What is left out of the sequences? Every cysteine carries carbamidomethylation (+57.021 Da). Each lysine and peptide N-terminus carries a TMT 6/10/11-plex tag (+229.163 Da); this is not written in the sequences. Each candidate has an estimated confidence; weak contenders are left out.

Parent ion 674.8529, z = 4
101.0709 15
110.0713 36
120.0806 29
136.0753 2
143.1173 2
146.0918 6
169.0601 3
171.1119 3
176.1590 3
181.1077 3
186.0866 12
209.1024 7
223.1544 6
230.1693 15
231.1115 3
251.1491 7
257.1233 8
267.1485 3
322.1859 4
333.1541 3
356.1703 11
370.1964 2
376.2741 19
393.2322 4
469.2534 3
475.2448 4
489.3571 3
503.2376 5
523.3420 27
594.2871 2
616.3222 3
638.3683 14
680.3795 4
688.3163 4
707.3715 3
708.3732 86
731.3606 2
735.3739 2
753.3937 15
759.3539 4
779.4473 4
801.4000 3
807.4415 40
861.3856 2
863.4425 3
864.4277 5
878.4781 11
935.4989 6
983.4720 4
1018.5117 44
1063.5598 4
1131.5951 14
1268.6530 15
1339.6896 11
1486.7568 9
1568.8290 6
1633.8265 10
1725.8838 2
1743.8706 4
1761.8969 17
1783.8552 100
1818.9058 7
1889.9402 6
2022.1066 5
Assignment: YSDIVAGQFFAHIHQDDFK (confidence 0.99)
Modified residues: only the fixed ones | Mass error: +0.9 ppm | Matched intensity: 76% | Backbone bonds with an ion: 15 of 18 | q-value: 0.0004 | Source protein: Calcineurin-like phosphoesterase domain-containing protein (NEMVEDRAFT_v1g239660, A7RNV6) | Residues the ladder does not order: S2-I4, H14-Q15
Fragment assignments:
m/z 101.0709: immonium Q
m/z 110.0713: immonium H
m/z 120.0806: immonium F
m/z 136.0753: immonium Y
m/z 143.1173: internal VA-CO
m/z 171.1119: internal VA
m/z 181.1077: internal AH-CO
m/z 186.0866: internal GQ
m/z 209.1024: internal AH
m/z 223.1544: internal HI-CO
m/z 230.1693: whole tag
m/z 251.1491: internal HI
m/z 257.1233: internal AGQ
m/z 322.1859: internal AHI
m/z 333.1541: internal GQF
m/z 356.1703: internal FAH
m/z 376.2741: y1
m/z 393.2322: b1
m/z 469.2534: internal FAHI
m/z 503.2376: internal FFAH
m/z 523.3420: y2
m/z 638.3683: y3
m/z 680.3795: a4
m/z 708.3732: b4
m/z 753.3937: y4
m/z 779.4473: a5
m/z 807.4415: b5
m/z 863.4425: y5-H2O
m/z 864.4277: y5-NH3
m/z 878.4781: b6
m/z 935.4989: b7
m/z 1018.5117: y6
m/z 1063.5598: b8
m/z 1131.5951: y7
m/z 1268.6530: y8
m/z 1339.6896: y9
m/z 1486.7568: y10
m/z 1633.8265: y11
m/z 1743.8706: y12-H2O
m/z 1761.8969: y12
m/z 1818.9058: y13
m/z 1889.9402: y14

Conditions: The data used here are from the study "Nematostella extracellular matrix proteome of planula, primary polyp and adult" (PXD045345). The sample comes from Nematostella vectensis. Sample conditions: material: decellularized mesoglea (extracellular matrix). Peptides were produced with trypsin as the protease. Data acquired on Q Exactive.